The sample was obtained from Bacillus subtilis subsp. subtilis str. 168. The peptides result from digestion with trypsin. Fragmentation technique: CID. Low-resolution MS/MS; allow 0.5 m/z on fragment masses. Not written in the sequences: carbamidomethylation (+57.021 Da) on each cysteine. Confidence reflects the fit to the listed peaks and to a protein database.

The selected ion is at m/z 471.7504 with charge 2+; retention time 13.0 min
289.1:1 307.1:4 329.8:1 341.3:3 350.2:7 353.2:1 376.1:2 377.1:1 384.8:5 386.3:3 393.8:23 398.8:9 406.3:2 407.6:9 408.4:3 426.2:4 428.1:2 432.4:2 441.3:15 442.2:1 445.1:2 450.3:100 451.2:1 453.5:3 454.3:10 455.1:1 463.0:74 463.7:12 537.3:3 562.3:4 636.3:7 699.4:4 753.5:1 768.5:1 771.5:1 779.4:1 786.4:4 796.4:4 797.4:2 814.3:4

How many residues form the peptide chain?
Residue count: 7.

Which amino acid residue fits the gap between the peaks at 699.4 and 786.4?
With a residue mass of 87.0, serine (S) matches the gap of 87.0.

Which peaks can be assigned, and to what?
m/z 307.1: y2 +CK
m/z 406.3: y3 +V
m/z 562.3: y4 +R
m/z 699.4: y5 +H
m/z 350.2: y5(2+)
m/z 786.4: y6 +S
m/z 393.8: y6(2+)
m/z 537.3: b4
m/z 636.3: b5 +V
m/z 796.4: b6 +C
m/z 398.8: b6(2+)
m/z 463.0: precursor-H2O(2+)
m/z 463.7: precursor-NH3(2+)
m/z 797.4: b6 iso1

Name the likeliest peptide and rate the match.
[Carbamyl]-LSHRVCK
Confidence: high, 90%

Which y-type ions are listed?
y2, y3, y4, y5 and y6.